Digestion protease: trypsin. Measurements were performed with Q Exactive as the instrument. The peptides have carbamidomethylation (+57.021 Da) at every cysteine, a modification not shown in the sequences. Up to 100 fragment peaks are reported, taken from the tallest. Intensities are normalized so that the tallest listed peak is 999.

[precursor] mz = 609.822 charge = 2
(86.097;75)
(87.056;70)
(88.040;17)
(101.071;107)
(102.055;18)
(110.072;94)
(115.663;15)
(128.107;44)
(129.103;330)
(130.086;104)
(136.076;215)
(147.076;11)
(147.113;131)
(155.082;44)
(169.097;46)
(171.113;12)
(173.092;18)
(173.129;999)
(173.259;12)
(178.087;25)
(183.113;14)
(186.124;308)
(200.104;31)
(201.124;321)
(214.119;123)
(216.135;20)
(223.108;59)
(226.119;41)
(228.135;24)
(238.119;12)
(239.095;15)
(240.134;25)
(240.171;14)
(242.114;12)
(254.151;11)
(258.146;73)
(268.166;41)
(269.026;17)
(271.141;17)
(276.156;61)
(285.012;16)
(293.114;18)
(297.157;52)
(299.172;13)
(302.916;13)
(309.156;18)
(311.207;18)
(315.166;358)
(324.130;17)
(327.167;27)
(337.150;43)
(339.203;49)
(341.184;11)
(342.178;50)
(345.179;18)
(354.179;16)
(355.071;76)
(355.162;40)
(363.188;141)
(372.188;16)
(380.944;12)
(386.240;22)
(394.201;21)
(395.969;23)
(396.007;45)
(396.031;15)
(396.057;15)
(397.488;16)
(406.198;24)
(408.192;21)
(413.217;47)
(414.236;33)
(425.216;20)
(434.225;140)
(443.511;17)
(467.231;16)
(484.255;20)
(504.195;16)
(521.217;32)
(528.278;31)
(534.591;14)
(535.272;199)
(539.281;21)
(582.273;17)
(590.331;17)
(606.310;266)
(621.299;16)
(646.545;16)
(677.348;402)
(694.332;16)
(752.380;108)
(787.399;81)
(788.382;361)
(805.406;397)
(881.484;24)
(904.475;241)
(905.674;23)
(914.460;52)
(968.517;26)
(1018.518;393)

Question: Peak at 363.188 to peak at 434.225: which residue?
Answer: Here the gap is 71.037, a match for alanine (A) with its residue mass of 71.037.

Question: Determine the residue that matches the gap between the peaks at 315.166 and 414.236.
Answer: A gap of 99.070 fits valine (V), residue mass 99.068.

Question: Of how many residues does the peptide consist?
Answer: It contains 12 residues.

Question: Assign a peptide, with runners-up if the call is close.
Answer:
1. TVNVQAATASEK (confidence 0.99)

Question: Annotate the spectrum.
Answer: a2 173.129; y7 677.348; y8 805.406; y10 1018.518; y8-17 788.382; b3 315.166; y1-18 129.103; b2 201.124; int VN-28 186.124; y6 606.310; y9 904.475; y5 535.272; y3 363.188; y4 434.225; y1 147.113; int VN 214.119; imm(Q) 101.071; y1-17 130.086; y8-18 787.399; y2-18 258.146; imm(N) 87.056; y2 276.156; b3-18 297.157; int NVQ 342.178; int NVQA 413.217; int AT-18 155.082; b4 414.236; int QA 200.104; int VQ 228.135; a4 386.240; y8-18(2+) 394.201; int AT 173.092; imm(E) 102.055; y3-18 345.179; int QAA 271.141; int QAAT 372.188; b2-18 183.113; int VQA 299.172

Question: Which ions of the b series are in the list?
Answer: b2, b3 and b4.

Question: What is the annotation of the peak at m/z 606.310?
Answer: m/z 606.310 is due to y6, that is, the last 6 residues (ATASEK), charge 1+.

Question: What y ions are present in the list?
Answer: y1, y2, y3, y4, y5, y6, y7, y8, y9 and y10.

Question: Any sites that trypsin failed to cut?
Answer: No.